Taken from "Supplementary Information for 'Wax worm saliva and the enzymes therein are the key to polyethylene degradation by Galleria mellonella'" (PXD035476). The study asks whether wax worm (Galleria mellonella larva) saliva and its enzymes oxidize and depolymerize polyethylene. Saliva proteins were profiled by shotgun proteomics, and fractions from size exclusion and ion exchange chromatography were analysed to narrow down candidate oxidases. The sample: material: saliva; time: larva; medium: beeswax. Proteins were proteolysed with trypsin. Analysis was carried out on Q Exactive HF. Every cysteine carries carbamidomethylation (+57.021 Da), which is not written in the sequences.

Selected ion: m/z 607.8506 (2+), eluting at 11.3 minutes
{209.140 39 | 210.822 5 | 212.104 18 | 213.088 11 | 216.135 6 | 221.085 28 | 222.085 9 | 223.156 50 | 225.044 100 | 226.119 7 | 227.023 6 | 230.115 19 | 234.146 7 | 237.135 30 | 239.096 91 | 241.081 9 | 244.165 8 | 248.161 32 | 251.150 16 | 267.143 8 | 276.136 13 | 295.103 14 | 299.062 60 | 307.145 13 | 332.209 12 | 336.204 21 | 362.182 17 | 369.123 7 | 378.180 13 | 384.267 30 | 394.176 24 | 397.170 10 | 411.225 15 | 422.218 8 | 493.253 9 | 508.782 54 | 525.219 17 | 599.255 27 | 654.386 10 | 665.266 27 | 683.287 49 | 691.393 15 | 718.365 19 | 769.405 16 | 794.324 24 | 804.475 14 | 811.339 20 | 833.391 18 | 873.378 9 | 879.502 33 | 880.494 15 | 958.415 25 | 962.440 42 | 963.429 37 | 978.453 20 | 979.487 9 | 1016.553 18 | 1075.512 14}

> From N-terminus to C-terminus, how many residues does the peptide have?
11 residues in total.

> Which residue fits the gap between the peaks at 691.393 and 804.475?
The observed gap, 113.082, agrees with the residue mass of leucine or isoleucine (L/I), 113.084.

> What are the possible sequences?
VVHGQVALYTK
Match confidence: 0.98

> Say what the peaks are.
y2	248.161
b3	336.204
y3	411.225
y9++	508.782
b7	691.393
b8	804.475
y8	879.502
y9	1016.553

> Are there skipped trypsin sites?
Missed cleavages: none.